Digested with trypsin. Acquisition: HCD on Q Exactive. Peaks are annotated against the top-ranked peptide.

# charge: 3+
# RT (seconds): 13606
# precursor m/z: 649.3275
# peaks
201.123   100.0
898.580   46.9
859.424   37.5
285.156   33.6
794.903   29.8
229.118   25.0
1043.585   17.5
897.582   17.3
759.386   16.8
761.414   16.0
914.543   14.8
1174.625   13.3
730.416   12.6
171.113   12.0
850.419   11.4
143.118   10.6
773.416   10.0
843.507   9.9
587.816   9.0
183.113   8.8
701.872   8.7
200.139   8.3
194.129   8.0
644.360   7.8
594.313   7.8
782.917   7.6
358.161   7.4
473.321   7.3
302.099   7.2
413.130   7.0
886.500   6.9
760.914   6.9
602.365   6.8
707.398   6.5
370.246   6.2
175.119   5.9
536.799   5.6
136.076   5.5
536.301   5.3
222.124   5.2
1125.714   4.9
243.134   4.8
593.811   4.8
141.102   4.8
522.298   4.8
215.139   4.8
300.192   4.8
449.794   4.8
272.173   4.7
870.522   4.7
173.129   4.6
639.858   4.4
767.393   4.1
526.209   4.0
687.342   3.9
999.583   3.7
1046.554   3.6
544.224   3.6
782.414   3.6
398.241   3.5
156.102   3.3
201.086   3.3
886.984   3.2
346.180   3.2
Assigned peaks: 473.321 y(4), 602.365 y(5) +E, 730.416 y(6) +Q, 843.507 y(7) +L, 914.543 y(8) +A, 1043.585 y(9) +E, 522.298 y(9)++, 1174.625 y(10) +M, 587.816 y(10)++, 644.360 y(11)++ +L, 701.872 y(12)++ +D, 759.386 y(13)++ +D, 794.903 y(14)++ +A, 859.424 y(15)++ +E, 229.118 b(2) +DL, 358.161 b(3) +E, 544.224 b(5) +AD, 200.139 y(3)-NH3++, 850.419 y(15)-H2O++, 201.123 a(2), 143.118 int GL-CO, 171.113 int GL, 201.086 int EA, 215.139 int LE-CO, 243.134 int LE, 302.099 int ADD
Best match: DLEADDLMEALQEGLRK
How sure: almost certain
Elemental formula: C81H136N22O31S; Monoisotopic mass: 1944.9463 Da; Precursor mass error: +7.4 ppm; Matched intensity: 57%; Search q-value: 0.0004; Residues the ladder does not order: D1-L2, G14-K17